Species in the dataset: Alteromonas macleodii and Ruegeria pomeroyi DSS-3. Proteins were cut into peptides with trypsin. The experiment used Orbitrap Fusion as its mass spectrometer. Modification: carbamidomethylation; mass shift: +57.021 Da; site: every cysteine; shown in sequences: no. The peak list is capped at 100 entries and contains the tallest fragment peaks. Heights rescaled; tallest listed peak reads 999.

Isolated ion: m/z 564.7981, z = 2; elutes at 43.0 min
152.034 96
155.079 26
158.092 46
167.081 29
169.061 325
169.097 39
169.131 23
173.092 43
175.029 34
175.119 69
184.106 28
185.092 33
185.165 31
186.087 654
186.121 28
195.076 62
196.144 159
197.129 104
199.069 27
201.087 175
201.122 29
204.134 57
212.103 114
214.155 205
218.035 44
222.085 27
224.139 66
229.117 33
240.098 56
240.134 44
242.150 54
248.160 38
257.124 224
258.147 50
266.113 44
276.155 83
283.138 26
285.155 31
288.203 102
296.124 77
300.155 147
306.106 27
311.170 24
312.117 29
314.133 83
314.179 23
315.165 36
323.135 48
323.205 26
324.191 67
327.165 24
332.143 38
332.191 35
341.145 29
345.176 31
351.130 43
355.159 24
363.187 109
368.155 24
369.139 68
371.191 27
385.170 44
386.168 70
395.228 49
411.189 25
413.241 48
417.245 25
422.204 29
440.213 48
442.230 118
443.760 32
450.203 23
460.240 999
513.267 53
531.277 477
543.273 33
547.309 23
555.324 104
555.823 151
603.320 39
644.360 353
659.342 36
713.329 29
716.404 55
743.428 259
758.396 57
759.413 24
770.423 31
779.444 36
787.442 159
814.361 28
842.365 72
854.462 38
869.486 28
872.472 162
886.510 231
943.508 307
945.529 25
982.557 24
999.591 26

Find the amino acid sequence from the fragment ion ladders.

Taking the precursor at m/z 564.7981 with its charge of 2+, we get a neutral mass of 1127.582 Da.

y fragments, read from the C-terminus, starting with one water and one proton (19.018):
y2 276.155: +257.137 = a gap that could be E + K, or R + T
y3 363.187: +87.032 = S
y4 460.240: +97.053 = P
y5 531.277: +71.037 = A
y6 644.360: +113.083 = L/I
y7 743.428: +99.068 = V
y8 872.472: +129.044 = E
y9 943.508: +71.036 = A
Delta (MH+ - last y): 185.08 = a gap that could be A + N, or G + Q

Here is the b series, read from the N-terminus and starting from a proton (1.007):
b2 186.087: +185.080 = a gap that could be A + N, or G + Q
b3 257.124: +71.037 = A
b4 386.168: +129.044 = E

These steps get as far as <185.080>AEVLAPS<257.137>, leaving the gaps open. L stands for leucine or isoleucine, which have the same mass.

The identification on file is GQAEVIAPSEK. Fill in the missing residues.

Gap 185.080 -> GQ (185.080)
Gap 257.137 -> EK (257.138)
Its calculated mass is 1127.582 Da, and the precursor gives 1127.582.

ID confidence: very strong, 99%
Peak labels: 158.092 is a2, 167.081 is int. PS-H2O, 169.061 is b2-NH3, 169.097 is int. AP, 173.092 is int. AE-CO, 185.092 is int. PS, 186.087 is b2, 201.087 is int. AE, 201.122 is int. EV-CO, 229.117 is int. EV, 240.098 is b3-NH3, 257.124 is b3, 258.147 is y2-H2O, 276.155 is y2, 296.124 is int. PSE-H2O, 300.155 is int. AEV, 314.133 is int. PSE, 345.176 is y3-H2O, 363.187 is y3, 368.155 is b4-H2O, 369.139 is b4-NH3, 385.170 is int. APSE, 386.168 is b4, 413.241 is int. AEVI, 442.230 is y4-H2O, 460.240 is y4, 513.267 is y5-H2O, 531.277 is y5, 644.360 is y6, 743.428 is y7, 854.462 is y8-H2O, 872.472 is y8, 943.508 is y9
Likely interfering peptide: QIVALRDQGK/2 at m/z 564.33, with 204.134 is y2, 242.150 is b2, 332.191 is y3, 603.320 is y5, 716.404 is y6, 787.442 is y7, 886.510 is y8, 999.591 is y9